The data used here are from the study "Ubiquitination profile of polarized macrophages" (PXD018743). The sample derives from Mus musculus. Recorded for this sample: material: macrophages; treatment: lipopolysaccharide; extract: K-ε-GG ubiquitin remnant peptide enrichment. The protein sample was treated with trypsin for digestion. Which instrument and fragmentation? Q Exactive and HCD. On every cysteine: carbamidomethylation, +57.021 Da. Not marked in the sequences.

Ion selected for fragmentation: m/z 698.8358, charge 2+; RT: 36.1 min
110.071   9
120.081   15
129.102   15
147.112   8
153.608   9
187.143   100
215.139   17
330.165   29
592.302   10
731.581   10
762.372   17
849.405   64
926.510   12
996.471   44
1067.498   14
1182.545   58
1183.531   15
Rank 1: TLDAFSSEK[GG]ER
Reliability: almost certain
Other possibilities: none found
Calculated monoisotopic mass: 1395.6630 Da | Error: -4.3 ppm | Share of listed intensity explained: 80% | Backbone bonds with an ion: 5 of 10 | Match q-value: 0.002 | Residues whose order the peaks leave open: T1-L2, S7-R11
What each peak is: 762.372 (y5), 849.405 (y6), 996.471 (y7), 1067.498 (y8), 1182.545 (y9), 215.139 (b2), 330.165 (b3), 187.143 (a2), 120.081 (imm. F)